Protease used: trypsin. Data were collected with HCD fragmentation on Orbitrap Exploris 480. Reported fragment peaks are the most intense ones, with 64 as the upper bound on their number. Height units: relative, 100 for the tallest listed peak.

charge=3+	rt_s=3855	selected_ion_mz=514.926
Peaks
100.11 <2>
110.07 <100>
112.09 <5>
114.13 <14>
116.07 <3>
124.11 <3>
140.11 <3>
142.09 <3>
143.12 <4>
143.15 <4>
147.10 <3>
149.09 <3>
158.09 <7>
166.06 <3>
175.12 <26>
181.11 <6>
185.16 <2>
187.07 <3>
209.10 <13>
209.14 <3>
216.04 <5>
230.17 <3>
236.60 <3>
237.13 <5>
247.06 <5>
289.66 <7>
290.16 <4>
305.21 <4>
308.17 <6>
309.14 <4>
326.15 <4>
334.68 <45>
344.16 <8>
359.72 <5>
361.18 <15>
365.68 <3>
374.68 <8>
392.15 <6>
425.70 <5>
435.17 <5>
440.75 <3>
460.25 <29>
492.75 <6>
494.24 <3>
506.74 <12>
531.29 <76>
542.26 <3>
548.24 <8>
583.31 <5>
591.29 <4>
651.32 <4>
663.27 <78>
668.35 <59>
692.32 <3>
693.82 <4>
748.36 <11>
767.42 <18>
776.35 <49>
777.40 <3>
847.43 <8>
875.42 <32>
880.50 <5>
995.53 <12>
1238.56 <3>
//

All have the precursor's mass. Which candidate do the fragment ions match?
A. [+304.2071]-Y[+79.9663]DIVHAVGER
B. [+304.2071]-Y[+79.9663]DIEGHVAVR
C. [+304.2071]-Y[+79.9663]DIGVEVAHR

Best fit: A
The counts of b and y ions that match are 16 for A, 8 for B and 8 for C.

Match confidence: 0.99
Assigned peaks: 110.07 = Imm-H; 112.09 = Imm-R-NH3; 158.09 = y(1)-NH3; 175.12 = y(1); 181.11 = HA-CO internal; 187.07 = GE internal; 209.10 = HA internal; 209.14 = VH-CO internal; 216.04 = Imm-Y(ph); 237.13 = VH internal; 305.21 = cleaved tag; 308.17 = VHA internal; 334.68 = y(6)(2+); 344.16 = y(3)-NH3; 361.18 = y(3); 440.75 = y(8)(2+); 460.25 = y(4); 506.74 = b(5)(2+); 531.29 = y(5); 542.26 = b(6)(2+); 548.24 = b(1); 651.32 = y(6)-NH3; 663.27 = b(2); 668.35 = y(6); 748.36 = a(3); 767.42 = y(7); 776.35 = b(3); 847.43 = a(4); 875.42 = b(4); 880.50 = y(8); 995.53 = y(9)